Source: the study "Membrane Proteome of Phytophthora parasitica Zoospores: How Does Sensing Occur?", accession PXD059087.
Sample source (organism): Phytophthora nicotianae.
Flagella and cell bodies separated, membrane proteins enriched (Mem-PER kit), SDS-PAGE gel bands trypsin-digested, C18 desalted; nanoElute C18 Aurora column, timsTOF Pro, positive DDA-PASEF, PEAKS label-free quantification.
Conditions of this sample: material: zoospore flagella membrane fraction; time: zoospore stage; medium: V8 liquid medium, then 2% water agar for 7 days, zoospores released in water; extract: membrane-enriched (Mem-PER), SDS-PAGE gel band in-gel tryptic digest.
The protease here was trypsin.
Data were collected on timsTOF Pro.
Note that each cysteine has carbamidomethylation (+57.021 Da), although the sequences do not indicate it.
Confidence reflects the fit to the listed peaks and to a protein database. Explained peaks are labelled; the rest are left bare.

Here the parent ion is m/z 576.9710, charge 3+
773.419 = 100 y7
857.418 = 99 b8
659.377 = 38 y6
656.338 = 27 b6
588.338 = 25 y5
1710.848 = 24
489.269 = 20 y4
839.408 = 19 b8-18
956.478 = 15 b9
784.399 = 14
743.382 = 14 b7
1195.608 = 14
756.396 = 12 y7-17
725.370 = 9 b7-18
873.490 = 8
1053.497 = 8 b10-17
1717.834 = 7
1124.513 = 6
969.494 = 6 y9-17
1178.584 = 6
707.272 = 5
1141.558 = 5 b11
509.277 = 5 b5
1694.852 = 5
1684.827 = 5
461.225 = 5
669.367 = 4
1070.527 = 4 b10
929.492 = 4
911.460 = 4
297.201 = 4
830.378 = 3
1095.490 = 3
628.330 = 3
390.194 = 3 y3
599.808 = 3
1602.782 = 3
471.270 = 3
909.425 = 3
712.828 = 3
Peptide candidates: {"KPAPDFSNVNAVVNEK": "firm, 99%"}
Elemental formula: C76H121N21O25
Matched intensity: 75%
Cleavages seen: 9 of 15
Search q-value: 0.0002
Observed mass: 1727.891 Da
Order not shown by the fragments: K1-D5, N14-K16